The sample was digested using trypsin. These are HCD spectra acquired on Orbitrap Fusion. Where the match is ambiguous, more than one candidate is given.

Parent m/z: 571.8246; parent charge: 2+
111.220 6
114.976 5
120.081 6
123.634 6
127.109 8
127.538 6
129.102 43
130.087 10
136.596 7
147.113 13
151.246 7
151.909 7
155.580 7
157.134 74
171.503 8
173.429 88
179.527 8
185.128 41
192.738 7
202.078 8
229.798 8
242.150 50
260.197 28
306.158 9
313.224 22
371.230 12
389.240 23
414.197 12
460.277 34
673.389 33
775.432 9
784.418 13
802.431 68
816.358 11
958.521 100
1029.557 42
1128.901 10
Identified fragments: 147.113 y1 +K; 260.197 y2 +L; 389.240 y3 +E; 460.277 y4 +A; 673.389 y6 +NV; 802.431 y7 +E; 958.521 y9 +GV; 1029.557 y10 +A; 185.128 b2 +LA; 242.150 b3 +G; 129.102 y1-H2O; 130.087 y1-NH3; 371.230 y3-H2O; 784.418 y7-H2O; 157.134 a2; 414.197 int(ENVA)
Possible identities:
  LAGVENVAELK	99%
PTMs: none; Calculated mass: 1141.6343 Da; Precursor mass error: +0.3 ppm; Explained intensity: 70%; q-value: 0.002; Measured neutral mass: 1141.635 Da; Peptide ends: one end was not made by the enzyme; Residues whose order the peaks leave open: N6-V7